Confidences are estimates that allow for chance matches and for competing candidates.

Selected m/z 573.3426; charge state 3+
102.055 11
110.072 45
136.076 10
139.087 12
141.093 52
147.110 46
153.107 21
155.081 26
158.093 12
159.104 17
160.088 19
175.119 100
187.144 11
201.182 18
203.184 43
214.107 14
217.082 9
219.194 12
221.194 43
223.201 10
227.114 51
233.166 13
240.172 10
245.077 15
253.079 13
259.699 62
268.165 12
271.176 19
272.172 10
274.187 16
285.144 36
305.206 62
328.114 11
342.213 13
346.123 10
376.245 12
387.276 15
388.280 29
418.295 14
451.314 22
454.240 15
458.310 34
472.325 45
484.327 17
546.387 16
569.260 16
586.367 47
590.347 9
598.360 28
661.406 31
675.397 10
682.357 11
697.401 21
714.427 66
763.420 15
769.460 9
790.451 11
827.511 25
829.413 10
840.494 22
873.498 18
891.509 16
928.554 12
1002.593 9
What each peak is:
  175.119 y1
  274.187 y2
  387.276 y3
  458.310 y4
  586.367 y5
  714.427 y6
  827.511 y7
  928.554 y8
  546.387 b2
  790.451 b4
  891.509 b5
  158.093 y1-NH3
  697.401 y6-NH3
  873.498 b5-H2O
  328.114 int(DET-H2O)
  346.123 int(DET)
  102.055 immonium E
Best candidate: K[+304.2054]IDETLQQALVR (confidence 95%); else [+304.2054]-KIDETLQQALVR (confidence 5%)
Modified residues: an iTRAQ 8-plex tag on K1; Elemental formula: C68[13C]7H132N21[15N]O23; Monoisotopic mass: 1717.0041 Da; Error: +1.1 ppm; Matched intensity: 30%; Protein match: Putative serine proteinase inhibitor (C7M84_019181, A0A3R7SIW3); Organism: Penaeus vannamei; Order not shown by the fragments: K1-I2, D3-E4

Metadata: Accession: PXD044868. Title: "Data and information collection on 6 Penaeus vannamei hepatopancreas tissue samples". Taxonomy: Penaeus vannamei. Conditions of this sample: material: hepatopancreas; treatment: white spot syndrome virus infection; time: 12 h post infection. Digested with trypsin. Spectrometer: Q Exactive HF.